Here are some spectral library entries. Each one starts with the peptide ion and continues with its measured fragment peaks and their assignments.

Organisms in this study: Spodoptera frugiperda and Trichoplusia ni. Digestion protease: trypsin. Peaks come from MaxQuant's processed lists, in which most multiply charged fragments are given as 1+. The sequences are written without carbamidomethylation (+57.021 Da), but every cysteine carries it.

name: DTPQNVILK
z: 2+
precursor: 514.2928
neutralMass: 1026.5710
mz: [120.081, 126.055, 129.103, 130.087, 144.066, 147.113, 171.077, 189.087, 198.123, 214.087, 217.082, 226.119, 260.197, 327.203, 340.162, 373.281, 411.235, 439.230, 472.349, 524.320, 535.288, 552.315, 586.393, 637.292, 648.373, 665.399, 697.425, 714.452, 794.478, 811.504, 853.377, 963.562, 1009.570]
intensity: [28, 10, 26, 24, 90, 67, 14, 166, 11, 11, 60, 41, 52, 14, 38, 24, 24, 108, 13, 17, 22, 86, 86, 16, 17, 40, 33, 105, 64, 999, 33, 10, 30]
label: [null, null, "y1-H2O+", "y1-NH3+", null, "y1+", null, "a2+", "PQ-CO internal", null, "b2+", "PQ internal", "y2+", "NVI internal", "PQN internal", "y3+", null, "PQNV internal", "y4+", null, null, "PQNVI internal", "y5+", "b6-H2O+", null, "PQNVIL internal", "y6-NH3+", "y6+", "y7-NH3+", "y7+", null, null, null]
Probability: 99%

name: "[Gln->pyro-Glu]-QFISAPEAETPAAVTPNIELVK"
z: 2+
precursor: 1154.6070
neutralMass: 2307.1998
mz: [147.113, 178.238, 183.113, 199.108, 212.103, 227.103, 240.134, 246.181, 298.140, 302.133, 325.189, 339.207, 344.196, 359.266, 372.191, 381.177, 399.188, 409.173, 427.183, 440.248, 441.213, 454.232, 456.210, 459.221, 484.254, 488.311, 498.216, 500.238, 510.220, 512.250, 528.230, 530.261, 555.279, 567.319, 581.255, 585.252, 601.396, 666.382, 668.366, 696.321, 764.430, 767.419, 812.490, 866.428, 869.505, 881.473, 893.469, 896.515, 913.538, 950.476, 967.468, 1006.557, 1012.603, 1083.641, 1105.630, 1251.732, 1352.782, 1354.772, 1481.823, 1482.845, 1552.860, 1779.953, 1780.983, 3554.835]
intensity: [36, 20, 62, 46, 38, 166, 13, 18, 255, 29, 35, 15, 61, 32, 118, 29, 47, 12, 330, 59, 425, 59, 12, 62, 18, 61, 12, 37, 133, 169, 223, 44, 38, 67, 12, 11, 13, 15, 17, 13, 44, 71, 476, 31, 15, 29, 34, 13, 411, 12, 46, 64, 150, 128, 39, 999, 259, 28, 58, 52, 87, 124, 38, 109]
label: ["y1+", null, null, "TP internal", "PN internal", "PE internal", "PAA internal", "y2+", "APE internal", "AET internal", "PNI internal", null, "a3+", "y3+", "b3+", null, "AETP internal", null, "PEAE internal", "PAAVT internal", "b4-H2O+", "PNIE internal", null, "b4+", null, "y4+", null, null, null, "b5-H2O+", "PEAET internal", "b5+", null, null, null, null, "y5+", "PNIELV internal", null, null, null, null, "y7+", null, null, "y17-NH3++", null, "y8-NH3+", "y8+", null, null, null, "y9+", "y10+", null, "y12+", "y13+", null, "y14+", null, "y15+", null, null, null]
Probability: 99%

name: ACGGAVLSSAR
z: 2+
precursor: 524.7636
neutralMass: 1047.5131
mz: [133.043, 141.066, 171.114, 175.120, 198.088, 204.081, 215.049, 218.060, 232.075, 274.151, 275.081, 285.156, 289.098, 318.123, 329.091, 333.188, 346.118, 372.135, 389.160, 417.150, 420.221, 445.187, 471.205, 488.232, 533.305, 632.374, 646.313, 647.321, 703.412, 760.432, 778.355, 799.445, 800.429, 817.454, 959.475, 977.485, 1013.483]
intensity: [14, 12, 16, 17, 45, 93, 93, 17, 123, 10, 32, 12, 17, 18, 11, 21, 63, 12, 19, 30, 111, 20, 12, 15, 241, 222, 12, 19, 87, 161, 27, 11, 13, 999, 27, 75, 27]
label: ["immonium C(cam)", null, "AV internal", "y1+", null, "a2+", null, "CG internal", "b2+", null, "CGG internal", "GGAV internal", "b3+", "a4+", null, "y3+", "b4+", null, null, null, "y4+", null, null, null, "y5+", "y6+", null, null, "y7+", "y8+", null, "y9-H2O+", "y9-NH3+", "y9+", "y10-H2O+", "y10+", null]
Probability: 99%